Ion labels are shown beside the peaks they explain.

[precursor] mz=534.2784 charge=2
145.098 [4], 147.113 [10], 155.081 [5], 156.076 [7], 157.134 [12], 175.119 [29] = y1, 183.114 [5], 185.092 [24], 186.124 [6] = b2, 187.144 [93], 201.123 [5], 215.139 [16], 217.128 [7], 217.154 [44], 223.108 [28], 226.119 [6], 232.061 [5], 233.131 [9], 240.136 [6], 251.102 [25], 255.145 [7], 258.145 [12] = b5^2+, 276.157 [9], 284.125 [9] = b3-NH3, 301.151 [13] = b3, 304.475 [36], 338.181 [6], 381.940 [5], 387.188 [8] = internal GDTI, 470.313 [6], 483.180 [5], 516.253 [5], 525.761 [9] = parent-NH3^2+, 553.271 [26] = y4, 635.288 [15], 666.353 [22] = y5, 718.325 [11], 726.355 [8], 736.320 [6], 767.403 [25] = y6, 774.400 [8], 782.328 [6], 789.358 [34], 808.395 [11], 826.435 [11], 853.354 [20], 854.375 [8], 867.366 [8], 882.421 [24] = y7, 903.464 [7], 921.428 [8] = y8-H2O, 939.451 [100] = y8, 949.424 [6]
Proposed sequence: KGDTIYNTR
ID confidence: 99%
Next best: none in contention
Monoisotopic mass: 1066.5407 Da; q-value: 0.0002; From protein: Elongation factor G, mitochondrial (GFM1, Q96RP9); Location: 380-388; Protein's organism: Homo sapiens; Residues whose order the peaks leave open: Y6-T8

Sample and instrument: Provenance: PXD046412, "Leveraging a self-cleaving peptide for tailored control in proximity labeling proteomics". The sample originates from Homo sapiens. Sample conditions: material: cells; extract: streptavidin pull-down of biotinylated proteins. Digested with trypsin. Tandem mass spectra were obtained on Q Exactive HF. Charge deconvolution was applied to those fragments whose charge was readable.